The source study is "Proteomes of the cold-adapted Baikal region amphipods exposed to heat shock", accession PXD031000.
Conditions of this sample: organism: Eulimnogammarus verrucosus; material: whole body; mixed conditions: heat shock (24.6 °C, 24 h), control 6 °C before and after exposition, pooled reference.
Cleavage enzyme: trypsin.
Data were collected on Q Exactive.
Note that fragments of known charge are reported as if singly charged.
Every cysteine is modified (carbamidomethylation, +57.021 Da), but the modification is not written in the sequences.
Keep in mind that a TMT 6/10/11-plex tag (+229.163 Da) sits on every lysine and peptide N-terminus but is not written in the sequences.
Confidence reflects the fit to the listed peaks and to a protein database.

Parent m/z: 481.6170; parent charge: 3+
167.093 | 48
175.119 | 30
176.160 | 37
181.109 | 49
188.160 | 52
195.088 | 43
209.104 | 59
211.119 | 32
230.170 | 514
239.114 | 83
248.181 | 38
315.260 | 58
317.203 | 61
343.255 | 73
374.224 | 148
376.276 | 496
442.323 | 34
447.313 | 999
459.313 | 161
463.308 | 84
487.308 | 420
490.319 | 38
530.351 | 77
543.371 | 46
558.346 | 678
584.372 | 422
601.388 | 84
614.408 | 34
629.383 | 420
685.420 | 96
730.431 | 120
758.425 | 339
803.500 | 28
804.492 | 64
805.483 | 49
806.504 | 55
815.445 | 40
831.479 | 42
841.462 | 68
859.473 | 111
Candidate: SGLAAETHAK
Confidence: almost certain
Molecular formula: C57[13C]8H109N15[15N]2O19; Error: -0.2 ppm; Explained intensity: 87%; Neutral mass: 1441.829 Da; Residues the ladder does not order: none
Peak annotations:
  376.276 y1
  447.313 y2
  584.372 y3
  685.420 y4
  317.203 b1
  374.224 b2
  487.308 b3
  558.346 b4
  629.383 b5
  758.425 b6
  859.473 b7
  841.462 b7-H2O
  459.313 a3
  530.351 a4
  601.388 a5
  730.431 a6
  831.479 a7
  181.109 int HA-CO
  209.104 int HA
  211.119 int TH-CO
  239.114 int TH
  230.170 whole tag